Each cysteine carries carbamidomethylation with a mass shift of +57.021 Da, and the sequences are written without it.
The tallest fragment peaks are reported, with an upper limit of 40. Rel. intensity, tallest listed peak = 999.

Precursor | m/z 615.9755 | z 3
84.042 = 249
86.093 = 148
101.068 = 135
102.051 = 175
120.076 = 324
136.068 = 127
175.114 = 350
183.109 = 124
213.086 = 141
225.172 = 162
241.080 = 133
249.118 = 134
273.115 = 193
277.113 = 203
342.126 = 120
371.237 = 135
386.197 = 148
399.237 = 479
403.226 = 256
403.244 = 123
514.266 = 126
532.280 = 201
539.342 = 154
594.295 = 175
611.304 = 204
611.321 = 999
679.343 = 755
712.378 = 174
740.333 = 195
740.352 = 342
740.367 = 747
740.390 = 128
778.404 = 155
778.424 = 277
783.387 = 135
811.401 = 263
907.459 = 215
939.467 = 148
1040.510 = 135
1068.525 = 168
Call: RIEPDEAQEVFELDR
Estimated probability: 99%
Mods: none
Chemical formula: C79H124N22O29
Precursor error: +7.7 ppm
Share of listed intensity explained: 58%
Backbone bonds with an ion: 10 of 14
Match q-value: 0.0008
Measured neutral mass: 1844.905 Da
Matched peaks:
84.042 = 249 = none
86.093 = 148 = none
101.068 = 135 = none
102.051 = 175 = none
120.076 = 324 = none
136.068 = 127 = none
175.114 = 350 = y1
183.109 = 124 = none
213.086 = 141 = internal-PD
225.172 = 162 = none
241.080 = 133 = none
249.118 = 134 = none
273.115 = 193 = y2-NH3
277.113 = 203 = none
342.126 = 120 = internal-EPD
371.237 = 135 = a3
386.197 = 148 = y3-NH3
399.237 = 479 = b3
403.226 = 256 = y3
403.244 = 123 = none
514.266 = 126 = y4-H2O
532.280 = 201 = y4
539.342 = 154 = none
594.295 = 175 = b5-NH3
611.304 = 204 = none
611.321 = 999 = b5
679.343 = 755 = y5
712.378 = 174 = none
740.333 = 195 = none
740.352 = 342 = b6
740.367 = 747 = none
740.390 = 128 = none
778.404 = 155 = y6
778.424 = 277 = none
783.387 = 135 = none
811.401 = 263 = b7
907.459 = 215 = y7
939.467 = 148 = b8
1040.510 = 135 = a9
1068.525 = 168 = b9

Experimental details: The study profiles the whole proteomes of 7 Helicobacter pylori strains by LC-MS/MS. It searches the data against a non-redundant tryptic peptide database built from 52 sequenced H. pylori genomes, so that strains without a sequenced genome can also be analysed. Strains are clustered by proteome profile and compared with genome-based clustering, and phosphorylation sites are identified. Sample conditions: organism: Helicobacter pylori. Proteins were cut into peptides with trypsin.